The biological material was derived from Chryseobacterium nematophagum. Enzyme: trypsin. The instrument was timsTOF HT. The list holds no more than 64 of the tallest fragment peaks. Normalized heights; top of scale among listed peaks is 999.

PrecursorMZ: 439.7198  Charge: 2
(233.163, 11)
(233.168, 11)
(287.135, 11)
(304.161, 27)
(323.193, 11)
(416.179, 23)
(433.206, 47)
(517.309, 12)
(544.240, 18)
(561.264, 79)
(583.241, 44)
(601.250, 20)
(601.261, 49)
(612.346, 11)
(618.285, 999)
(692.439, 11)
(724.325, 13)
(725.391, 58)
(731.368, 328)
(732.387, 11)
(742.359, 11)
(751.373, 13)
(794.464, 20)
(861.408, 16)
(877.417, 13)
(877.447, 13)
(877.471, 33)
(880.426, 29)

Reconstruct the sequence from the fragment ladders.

Precursor at m/z 439.7198 and 2+, hence neutral mass 877.425 Da.

Take water plus a proton (19.018) as the start and read the y series from the C-terminus:
y2 304.161: +285.143 = a gap that could be E + R, or V + W
y3 433.206: +129.045 = E
y4 561.264: +128.058 = Q
y5 618.285: +57.021 = G
y6 731.368: +113.083 = L/I
The whole peptide (MH+) lies 147.06 above the last y ion, matching F

These singly charged ions give only part of the sequence: FLGQE[gap 285.143]. I and L are not distinguished.

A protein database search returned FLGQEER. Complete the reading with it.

ER accounts for the 285.143 gap (calc. 285.144).
Calculated mass 877.429 Da; observed 877.425 Da.

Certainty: secure, 99%
Peaks accounted for: 304.16 (y2) | 433.21 (y3) | 561.26 (y4) | 618.29 (y5) | 731.37 (y6) | 287.14 (y2-NH3) | 416.18 (y3-NH3) | 544.24 (y4-NH3) | 601.26 (y5-NH3) | 233.16 (a2)